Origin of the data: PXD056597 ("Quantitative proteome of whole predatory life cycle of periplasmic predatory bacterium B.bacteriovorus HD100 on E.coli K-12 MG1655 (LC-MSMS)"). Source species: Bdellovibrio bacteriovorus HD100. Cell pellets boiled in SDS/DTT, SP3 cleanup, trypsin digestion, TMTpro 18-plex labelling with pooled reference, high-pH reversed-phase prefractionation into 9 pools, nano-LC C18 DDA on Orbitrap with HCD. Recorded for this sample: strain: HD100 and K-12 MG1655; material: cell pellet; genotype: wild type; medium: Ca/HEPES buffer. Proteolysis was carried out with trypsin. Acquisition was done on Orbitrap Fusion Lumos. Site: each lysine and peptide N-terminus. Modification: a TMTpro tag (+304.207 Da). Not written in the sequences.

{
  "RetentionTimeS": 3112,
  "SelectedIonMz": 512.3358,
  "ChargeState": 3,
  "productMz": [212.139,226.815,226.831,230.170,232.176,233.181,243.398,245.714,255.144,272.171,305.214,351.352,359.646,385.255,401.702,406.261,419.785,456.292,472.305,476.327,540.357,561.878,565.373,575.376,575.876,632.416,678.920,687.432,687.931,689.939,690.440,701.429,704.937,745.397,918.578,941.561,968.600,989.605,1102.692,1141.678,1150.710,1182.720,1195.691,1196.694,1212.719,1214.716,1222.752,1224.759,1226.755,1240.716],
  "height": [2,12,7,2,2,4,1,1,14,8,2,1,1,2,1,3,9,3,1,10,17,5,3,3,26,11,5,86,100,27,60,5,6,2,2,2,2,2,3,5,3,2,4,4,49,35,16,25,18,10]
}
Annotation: 272.171 is y2 +PR; 385.255 is y3 +L; 456.292 is y4 +A; 565.373 is y7++ +KLQ; 406.261 is b1 +T; 419.785 is b2++ +K; 476.327 is b3++ +L; 540.357 is b4++ +Q; 575.876 is b5++ +A; 632.416 is b6++ +L; 255.144 is y2-NH3; 305.214 is intact tag
Peptide call: TKLQALPR (very high)
PTMs: only the fixed ones; Calculated monoisotopic mass: 1533.9852 Da; Precursor error: +0.2 ppm; Explained intensity: 17%; Bonds covered: 6 of 7; Protein: Small ribosomal subunit protein uS14 (rpsN, A0A1Z3N631); Position in protein: 46-53; Organism: Bdellovibrio bacteriovorus; Neutral mass: 1533.986 Da; Residues whose order the peaks leave open: P7-R8